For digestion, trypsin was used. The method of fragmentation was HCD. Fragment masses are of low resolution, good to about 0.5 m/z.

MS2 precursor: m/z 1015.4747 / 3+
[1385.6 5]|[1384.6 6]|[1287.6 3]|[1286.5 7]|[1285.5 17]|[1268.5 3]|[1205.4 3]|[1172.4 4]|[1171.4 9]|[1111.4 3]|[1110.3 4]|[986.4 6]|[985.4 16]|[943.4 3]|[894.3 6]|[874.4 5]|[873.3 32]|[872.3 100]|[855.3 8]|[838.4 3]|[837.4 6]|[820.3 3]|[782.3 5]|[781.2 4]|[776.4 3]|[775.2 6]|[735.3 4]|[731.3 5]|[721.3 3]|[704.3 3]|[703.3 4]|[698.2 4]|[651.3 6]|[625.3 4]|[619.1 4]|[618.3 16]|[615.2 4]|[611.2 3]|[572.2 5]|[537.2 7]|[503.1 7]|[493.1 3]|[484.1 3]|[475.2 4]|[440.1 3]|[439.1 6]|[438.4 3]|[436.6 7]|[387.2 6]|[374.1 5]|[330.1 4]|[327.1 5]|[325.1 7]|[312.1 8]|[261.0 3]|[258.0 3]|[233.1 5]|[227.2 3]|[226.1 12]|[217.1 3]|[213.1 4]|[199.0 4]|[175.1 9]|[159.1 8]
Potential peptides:
#1 ESIYPYLEDIPDPQVNWIPC[Carbamidomethyl]NNPDR (very high, 99%)
Modifications: carbamidomethylation on C20 | Calculated mass: 3043.4022 Da | Precursor error: +0.0 ppm | Observed mass: 3043.402 Da
Explained peaks: 159.1 (immonium W), 175.1 (y1), 199.0 (b2-H2O), 217.1 (b2), 312.1 (b3-H2O), 330.1 (b3), 387.2 (y3), 436.6 (y7^2+), 475.2 (b4-H2O), 572.2 (b5-H2O), 615.2 (y5), 735.3 (b6-H2O), 775.2 (y6), 776.4 (y6 13C), 855.3 (y7-NH3), 872.3 (y7), 873.3 (y7 13C), 985.4 (y8), 986.4 (y8 13C), 1110.3 (b9), 1111.4 (b9 13C), 1171.4 (y9), 1172.4 (y9 13C), 1285.5 (y10), 1286.5 (y10 13C), 1384.6 (y11), 1385.6 (y11 13C)